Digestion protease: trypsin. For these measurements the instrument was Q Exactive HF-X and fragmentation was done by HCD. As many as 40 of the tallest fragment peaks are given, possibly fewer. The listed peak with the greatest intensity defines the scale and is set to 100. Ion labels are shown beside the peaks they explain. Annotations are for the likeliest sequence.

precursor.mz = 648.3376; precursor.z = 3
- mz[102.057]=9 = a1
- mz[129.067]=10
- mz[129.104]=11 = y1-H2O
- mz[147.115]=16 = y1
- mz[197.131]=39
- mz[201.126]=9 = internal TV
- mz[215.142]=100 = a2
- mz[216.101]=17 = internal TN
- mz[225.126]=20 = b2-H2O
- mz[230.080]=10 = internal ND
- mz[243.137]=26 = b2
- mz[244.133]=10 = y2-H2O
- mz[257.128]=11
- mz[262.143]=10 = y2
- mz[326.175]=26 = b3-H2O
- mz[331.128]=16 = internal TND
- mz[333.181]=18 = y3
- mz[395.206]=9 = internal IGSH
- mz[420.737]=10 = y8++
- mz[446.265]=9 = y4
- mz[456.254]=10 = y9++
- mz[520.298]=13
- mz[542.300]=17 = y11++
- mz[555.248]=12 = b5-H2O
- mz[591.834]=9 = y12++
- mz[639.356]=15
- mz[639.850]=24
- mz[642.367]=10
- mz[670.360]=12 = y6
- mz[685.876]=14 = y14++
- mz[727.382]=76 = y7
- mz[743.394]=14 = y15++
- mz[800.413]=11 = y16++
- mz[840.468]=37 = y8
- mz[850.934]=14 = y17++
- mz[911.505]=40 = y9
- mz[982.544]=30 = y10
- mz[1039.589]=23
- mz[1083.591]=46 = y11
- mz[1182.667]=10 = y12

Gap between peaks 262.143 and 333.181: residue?
Measured gap 71.038 versus residue mass 71.037: a match to alanine (A).

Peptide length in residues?
Number of residues: 19.

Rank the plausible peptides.
ELTNDSTVTAAIGSHIADK
How sure: 99%

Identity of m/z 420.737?
At m/z 420.737 the ion is y8++, which denotes the last 8 residues (IGSHIADK), charge 2+.

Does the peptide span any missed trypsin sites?
The peptide contains none.

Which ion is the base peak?
m/z 215.142 corresponds to a2, i.e. the first 2 residues (EL), charge 1+, minus CO.

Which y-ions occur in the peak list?
y1, y2, y3, y4, y6, y7, y8, y9, y10, y11, y12, y14, y15, y16 and y17.